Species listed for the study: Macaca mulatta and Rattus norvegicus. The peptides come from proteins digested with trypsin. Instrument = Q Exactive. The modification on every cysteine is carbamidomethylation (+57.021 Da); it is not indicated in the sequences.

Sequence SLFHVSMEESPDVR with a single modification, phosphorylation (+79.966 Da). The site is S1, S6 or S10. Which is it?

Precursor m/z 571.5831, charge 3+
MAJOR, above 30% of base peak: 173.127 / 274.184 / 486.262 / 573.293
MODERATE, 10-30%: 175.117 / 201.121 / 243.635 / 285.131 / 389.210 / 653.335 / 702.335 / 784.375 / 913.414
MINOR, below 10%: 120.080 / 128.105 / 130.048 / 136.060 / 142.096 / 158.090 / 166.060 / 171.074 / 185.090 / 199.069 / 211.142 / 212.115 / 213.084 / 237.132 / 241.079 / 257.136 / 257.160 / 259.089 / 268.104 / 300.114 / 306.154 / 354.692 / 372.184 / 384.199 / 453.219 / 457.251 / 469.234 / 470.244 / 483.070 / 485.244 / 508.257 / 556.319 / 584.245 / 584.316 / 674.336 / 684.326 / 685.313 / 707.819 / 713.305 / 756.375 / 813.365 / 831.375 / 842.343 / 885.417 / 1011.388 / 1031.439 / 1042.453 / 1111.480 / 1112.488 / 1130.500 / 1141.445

It is S6, and not S10, that fits y5 at 573.293, y6 at 702.335 and y7 at 831.375. ion(s): b2 at 201.121, b4 at 485.244 and b5 at 584.316 | fits: S6 | does not fit: S1. The modification sits at S6, so the peptide is SLFHVS[+79.9663]MEESPDVR.

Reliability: confident, 99%
Explained peaks: F immonium (120.080); y1-NH3 (158.090); a2 (173.127); y1 (175.117); internal-SP (185.090); b2 (201.121); internal-PD (213.084); internal-HV (237.132); internal-EE-H2O (241.079); y4²⁺ (243.635); internal-FH-CO (257.136); y2-NH3 (257.160); internal-EE (259.089); y2 (274.184); internal-FH (285.131); internal-SPD (300.114); y3-NH3 (372.184); internal-FHV (384.199); y3 (389.210); a4 (457.251); y4-NH3 (469.234); b4 (485.244); y4 (486.262); a5 (556.319); y5 (573.293); b5 (584.316); b6-H3PO4 (653.335); y6-H2O (684.326); y6-NH3 (685.313); y6 (702.335); y12-H3PO4²⁺ (707.819); b7-H3PO4 (784.375); y7-H2O (813.365); y7 (831.375); b8-H3PO4 (913.414); b8 (1011.388); y9-H3PO4 (1031.439); b9-H3PO4 (1042.453); y10-H3PO4 (1130.500)